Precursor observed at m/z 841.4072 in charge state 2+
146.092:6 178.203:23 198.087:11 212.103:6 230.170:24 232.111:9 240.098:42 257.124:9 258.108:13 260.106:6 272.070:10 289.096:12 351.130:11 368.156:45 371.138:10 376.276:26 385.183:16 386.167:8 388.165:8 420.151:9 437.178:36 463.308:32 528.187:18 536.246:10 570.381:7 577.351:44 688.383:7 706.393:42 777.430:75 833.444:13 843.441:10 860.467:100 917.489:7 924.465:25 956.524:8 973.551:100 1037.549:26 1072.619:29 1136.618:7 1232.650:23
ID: EQQC(+57.02)VIM(+15.99)AENSK(+229.16) (99%)
Formula: C65[13C]4H117N18[15N]O25S2
Theoretical neutral mass: 1680.8014 Da
Precursor mass error: -0.9 ppm
Protein match: Plasminogen (Plg, P20918)
Protein positions: 70-81
Species: Mus musculus
Measured neutral mass: 1680.800 Da
Peaks accounted for: y1+ (376.276), y2+ (463.308), y3+ (577.351), y4+ (706.393), y5+ (777.430), y6+ (924.465), y7+ (1037.549), y8+ (1136.618), b2+ (258.108), b3+ (386.167), y4-H2O+ (688.383), y6-CH4SO+ (860.467), y7-CH4SO+ (973.551), y8-CH4SO+ (1072.619), y9-CH4SO+ (1232.650), b2-H2O+ (240.098), b3-H2O+ (368.156), b4-H2O+ (528.187), int C(+57.02)V-CO (232.111), int QQ (257.124), int C(+57.02)V (260.106), int QC(+57.02) (289.096), int QC(+57.02)V (388.165), tag ion (230.170)

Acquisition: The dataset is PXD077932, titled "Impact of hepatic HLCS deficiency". Organism(s): Mus musculus. Sample details: run type: fraction series; material: liver; genotype: Hlcs floxed; time: 24 h fasted; tmt mix: eGFP-injected control and iCre-injected Hlcs liver knockout; fraction: 13. Digest: trypsin. Instrument used: Orbitrap Fusion Lumos. Fragmentation used: HCD.